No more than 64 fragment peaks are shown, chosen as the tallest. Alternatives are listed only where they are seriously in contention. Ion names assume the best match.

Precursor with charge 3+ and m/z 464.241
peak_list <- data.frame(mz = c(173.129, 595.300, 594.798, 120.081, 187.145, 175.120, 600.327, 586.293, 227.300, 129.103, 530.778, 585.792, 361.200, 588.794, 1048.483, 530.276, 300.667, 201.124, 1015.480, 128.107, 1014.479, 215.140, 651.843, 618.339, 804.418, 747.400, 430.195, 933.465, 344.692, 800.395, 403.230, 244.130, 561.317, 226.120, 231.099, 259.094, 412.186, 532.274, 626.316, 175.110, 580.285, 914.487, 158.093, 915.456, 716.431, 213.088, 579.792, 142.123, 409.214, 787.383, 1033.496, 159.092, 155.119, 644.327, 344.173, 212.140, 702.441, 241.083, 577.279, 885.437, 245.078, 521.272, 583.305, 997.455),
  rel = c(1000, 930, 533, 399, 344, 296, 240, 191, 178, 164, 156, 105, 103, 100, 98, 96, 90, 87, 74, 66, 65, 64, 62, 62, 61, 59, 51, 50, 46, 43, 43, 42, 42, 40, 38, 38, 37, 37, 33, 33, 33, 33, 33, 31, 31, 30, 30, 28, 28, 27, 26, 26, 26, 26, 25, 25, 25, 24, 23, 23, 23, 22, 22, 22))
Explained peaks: nothing assigned
Sequence: unidentified

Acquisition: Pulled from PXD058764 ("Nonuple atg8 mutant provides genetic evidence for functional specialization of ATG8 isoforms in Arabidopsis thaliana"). Sample: Arabidopsis thaliana. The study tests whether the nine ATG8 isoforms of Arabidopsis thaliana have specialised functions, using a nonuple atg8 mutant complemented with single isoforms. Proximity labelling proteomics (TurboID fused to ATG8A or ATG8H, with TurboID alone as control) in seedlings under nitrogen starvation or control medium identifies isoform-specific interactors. Experimental condition: strain: Col-0; material: seedlings, 7-day-old; extract: streptavidin pull-down of biotinylated proteins, on-bead trypsin digest. Enzymatic digestion was performed using trypsin. Mass spectrometer Orbitrap Exploris 480, fragmentation HCD.